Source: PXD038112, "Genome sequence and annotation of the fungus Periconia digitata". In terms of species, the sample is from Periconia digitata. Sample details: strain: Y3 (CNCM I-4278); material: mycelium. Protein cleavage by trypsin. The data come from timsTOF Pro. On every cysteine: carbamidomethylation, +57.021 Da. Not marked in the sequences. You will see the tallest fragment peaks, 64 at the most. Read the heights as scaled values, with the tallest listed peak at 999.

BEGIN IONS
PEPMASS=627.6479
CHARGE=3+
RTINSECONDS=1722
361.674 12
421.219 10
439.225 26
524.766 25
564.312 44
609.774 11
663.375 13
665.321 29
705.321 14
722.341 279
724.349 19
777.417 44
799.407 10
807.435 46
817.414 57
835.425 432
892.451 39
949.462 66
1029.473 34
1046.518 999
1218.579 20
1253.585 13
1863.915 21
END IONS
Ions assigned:
564.312  y5
663.375  y6
777.417  y7
892.451  y8
949.462  y9
1046.518  y10
439.225  b4
665.321  b6
722.341  b7
361.674  b7++
835.425  b8
1218.579  b12
1029.473  y10-NH3
421.219  b4-H2O
817.414  b8-H2O
807.435  a8
Interpretation: HTSLPEGLPGDNVGFNVK
Match probability: 0.99
Chemical formula: C83H129N23O27
Intensity explained: 95%
Neutral mass: 1879.922 Da
Cleavage: one end was not made by the enzyme